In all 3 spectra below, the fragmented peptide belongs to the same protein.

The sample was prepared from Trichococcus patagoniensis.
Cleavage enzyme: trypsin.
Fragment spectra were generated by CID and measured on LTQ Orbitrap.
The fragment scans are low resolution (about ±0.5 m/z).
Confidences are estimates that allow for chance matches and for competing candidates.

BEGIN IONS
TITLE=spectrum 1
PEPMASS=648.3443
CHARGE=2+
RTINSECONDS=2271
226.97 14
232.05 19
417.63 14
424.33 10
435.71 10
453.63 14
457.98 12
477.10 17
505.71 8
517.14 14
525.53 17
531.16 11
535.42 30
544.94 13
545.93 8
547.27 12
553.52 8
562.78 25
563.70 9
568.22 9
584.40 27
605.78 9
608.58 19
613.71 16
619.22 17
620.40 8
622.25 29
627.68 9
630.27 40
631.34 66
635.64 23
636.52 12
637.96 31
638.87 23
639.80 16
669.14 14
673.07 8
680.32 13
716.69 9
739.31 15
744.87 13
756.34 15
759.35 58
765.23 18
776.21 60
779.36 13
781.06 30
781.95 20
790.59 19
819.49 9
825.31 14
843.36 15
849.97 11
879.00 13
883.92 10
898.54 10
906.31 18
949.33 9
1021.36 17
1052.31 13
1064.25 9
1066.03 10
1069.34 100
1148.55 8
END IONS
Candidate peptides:
- ILYFDLNGQGR | 99%
Fragment matches:
y9	1069.34
y7	759.35
y9++	535.42
y2	232.05
b6	765.23
y8	906.31
y8++	453.63
b2	226.97
y5	531.16
b9	1064.25

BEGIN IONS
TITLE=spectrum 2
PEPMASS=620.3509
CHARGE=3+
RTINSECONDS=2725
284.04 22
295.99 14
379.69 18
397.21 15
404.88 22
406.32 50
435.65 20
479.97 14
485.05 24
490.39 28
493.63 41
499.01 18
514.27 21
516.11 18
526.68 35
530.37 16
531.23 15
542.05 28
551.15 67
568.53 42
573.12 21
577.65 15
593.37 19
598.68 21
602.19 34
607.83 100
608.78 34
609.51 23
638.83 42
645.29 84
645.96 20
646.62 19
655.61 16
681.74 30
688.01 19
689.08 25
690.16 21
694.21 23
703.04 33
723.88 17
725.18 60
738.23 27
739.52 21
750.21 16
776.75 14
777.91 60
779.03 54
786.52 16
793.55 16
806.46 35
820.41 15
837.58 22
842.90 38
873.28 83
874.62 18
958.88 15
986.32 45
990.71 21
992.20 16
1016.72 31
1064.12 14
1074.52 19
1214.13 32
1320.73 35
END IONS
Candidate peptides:
- GKKPIDAYLDIEDLIR | 99%
Fragment matches:
b11++	607.83
y5	645.29
y7 or b8	873.28
b10++	551.15
y12++	725.18
y8 or b9	986.32
y8++ or b9++	493.63
b15++	842.90
y14++	837.58
b11-H2O++	598.68
y4	516.11
y6++	379.69
b14++	786.52
b3-H2O	295.99

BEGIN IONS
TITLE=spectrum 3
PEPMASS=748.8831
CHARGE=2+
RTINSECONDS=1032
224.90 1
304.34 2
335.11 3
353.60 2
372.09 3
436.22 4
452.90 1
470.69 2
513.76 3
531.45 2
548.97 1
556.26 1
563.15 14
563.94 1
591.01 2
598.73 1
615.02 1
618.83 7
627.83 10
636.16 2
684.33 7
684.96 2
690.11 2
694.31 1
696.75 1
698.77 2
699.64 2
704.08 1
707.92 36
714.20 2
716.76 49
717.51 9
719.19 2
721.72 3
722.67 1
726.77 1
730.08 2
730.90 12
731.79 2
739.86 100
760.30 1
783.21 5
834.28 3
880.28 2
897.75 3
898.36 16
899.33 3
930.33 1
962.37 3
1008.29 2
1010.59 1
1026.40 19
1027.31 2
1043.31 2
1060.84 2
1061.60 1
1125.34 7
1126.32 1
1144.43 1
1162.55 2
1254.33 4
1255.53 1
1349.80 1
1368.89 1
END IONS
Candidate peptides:
- EIEVKDM[Oxidation]SITSTK | 99%
Fragment matches:
precursor-H2O++	739.86
y9	1026.40
y8	898.36
y10++	563.15
y11++	627.83
y11-H2O++	618.83
y12++	684.33
y7	783.21
y4	436.22
b3	372.09
y8 isotope	899.33
y9++	513.76
y3	335.11
y9 isotope	1027.31
b9-H2O	1043.31
y9-H2O	1008.29
y6	636.16

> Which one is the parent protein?
Pyruvate carboxylase (C8U37_10548, A0A2T5IMW3).

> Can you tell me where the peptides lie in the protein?
GKKPIDAYLDIEDLIR (53-68), ILYFDLNGQGR (1038-1048), EIEVKDMSITSTK (1049-1061).

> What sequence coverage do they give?
Covered residues: 40/1143 (3%).